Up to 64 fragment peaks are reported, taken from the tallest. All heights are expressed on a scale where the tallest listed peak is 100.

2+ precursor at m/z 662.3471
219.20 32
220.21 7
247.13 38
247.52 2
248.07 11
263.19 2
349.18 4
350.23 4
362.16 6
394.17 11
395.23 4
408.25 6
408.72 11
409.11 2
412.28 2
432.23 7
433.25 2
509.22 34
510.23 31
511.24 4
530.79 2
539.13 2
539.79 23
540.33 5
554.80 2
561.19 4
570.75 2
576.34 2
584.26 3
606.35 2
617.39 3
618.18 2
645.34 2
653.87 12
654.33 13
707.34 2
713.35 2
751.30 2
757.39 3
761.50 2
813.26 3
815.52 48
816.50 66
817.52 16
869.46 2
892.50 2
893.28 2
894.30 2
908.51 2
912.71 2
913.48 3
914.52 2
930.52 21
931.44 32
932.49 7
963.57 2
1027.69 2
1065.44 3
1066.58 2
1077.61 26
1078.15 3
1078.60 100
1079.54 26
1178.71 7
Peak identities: a2 (219.20) | b2 (247.13) | b3 (394.17) | b3 iso1 (395.23) | y8(2+) (408.72) | y4 (432.23) | y4 iso1 (433.25) | b4 (509.22) | y6 (617.39) | precursor-17(2+) (654.33) | b6 (707.34) | y8 (815.52) | y9-17 (913.48) | y9-17 iso1 (914.52) | y9 (930.52) | y10 (1077.61)
Candidate peptides: {"FVFDPTGQATLK": "99%"}
Modified residues: none
Chemical formula: C62H94N14O18
Error: -5.6 ppm
Bond coverage: 5 of 11
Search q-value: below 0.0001
Protein: Ion transport domain-containing protein (AB1Y20_016059, A0AB34JZJ7)
Residues: 24-35
Species: Prymnesium parvum
Neutral mass: 1322.680 Da
Order not fixed by the main ion series: F1-V2, P5-T6, G7-Q8, A9-K12

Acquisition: The analysed material came from Prymnesium parvum. Sample conditions: strain: 12B1; material: lyophilized cell pellet; extract: tryptic peptides (urea/SDS lysate). The proteins were cleaved with trypsin. Acquisition: CID on Orbitrap Fusion. Fragment m/z values are accurate only to about 0.5.